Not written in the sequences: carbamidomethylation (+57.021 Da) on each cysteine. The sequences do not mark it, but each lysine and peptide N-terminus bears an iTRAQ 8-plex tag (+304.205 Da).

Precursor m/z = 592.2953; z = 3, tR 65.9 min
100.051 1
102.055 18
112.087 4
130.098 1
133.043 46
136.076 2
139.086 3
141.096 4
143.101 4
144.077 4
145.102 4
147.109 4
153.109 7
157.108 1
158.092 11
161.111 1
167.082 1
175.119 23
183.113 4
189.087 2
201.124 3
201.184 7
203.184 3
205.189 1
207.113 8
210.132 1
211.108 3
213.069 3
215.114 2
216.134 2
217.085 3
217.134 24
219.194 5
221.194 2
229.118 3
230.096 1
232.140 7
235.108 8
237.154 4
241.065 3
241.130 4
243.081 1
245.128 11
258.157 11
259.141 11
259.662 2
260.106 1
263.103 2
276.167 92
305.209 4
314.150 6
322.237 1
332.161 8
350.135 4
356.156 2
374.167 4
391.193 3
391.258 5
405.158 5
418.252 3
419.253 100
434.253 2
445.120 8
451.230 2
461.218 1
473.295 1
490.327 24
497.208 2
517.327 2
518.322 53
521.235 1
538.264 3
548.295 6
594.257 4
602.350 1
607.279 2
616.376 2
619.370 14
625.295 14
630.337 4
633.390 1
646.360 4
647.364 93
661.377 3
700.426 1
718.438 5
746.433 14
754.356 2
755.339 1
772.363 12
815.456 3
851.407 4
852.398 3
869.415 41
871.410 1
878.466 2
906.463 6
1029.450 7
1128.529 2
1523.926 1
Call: NVEVCPFSFDTR
ID confidence: confident
PTMs: only the fixed ones
Chemical formula: C71[13C]7H119N20[15N]O24S
Theoretical neutral mass: 1773.8663 Da
Precursor mass error: -1.2 ppm
Backbone bonds with an ion: 11 of 11
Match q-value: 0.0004
Order not fixed by the main ion series: none
Marked peaks: imm(E) (102.06), imm(R-NH3) (112.09), imm(C(cam)) (133.04), y1-H2O (157.11), y1-NH3 (158.09), y1 (175.12), int. DT-CO (189.09), int. VE-CO (201.12), int. FS-CO (207.11), int. VE-H2O (211.11), int. DT (217.09), int. PF-CO (217.13), int. VE (229.12), int. FS (235.11), int. PF (245.13), y2-H2O (258.16), y2-NH3 (259.14), int. VC (260.11), int. FD (263.10), y2 (276.17), cleaved tag (305.21), int. PFS-H2O (314.15), int. PFS (332.16), int. SFD (350.14), y3-NH3 (374.17), y3 (391.19), a1 (391.26), int. CPF (405.16), b1 (419.25), a2 (490.33), int. FSFD (497.21), b2 (518.32), y4-NH3 (521.24), y4 (538.26), int. PFSFD (594.26), y5-H2O (607.28), a3 (619.37), y5 (625.30), b3-NH3 (630.34), b3 (647.36), a4 (718.44), b4 (746.43), y6-H2O (754.36), y6-NH3 (755.34), y6 (772.36), y7-H2O (851.41), y7-NH3 (852.40), y7 (869.42), a5 (878.47), b5 (906.46), y8 (1029.45), y9 (1128.53)

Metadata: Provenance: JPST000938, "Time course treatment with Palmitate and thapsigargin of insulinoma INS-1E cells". The specimen is from Rattus rattus. Recorded for this sample: material: INS-1E insulinoma cells; strain: INS-1E. Proteins were cut into peptides with trypsin. How were the spectra acquired? On LTQ Orbitrap Velos, using HCD.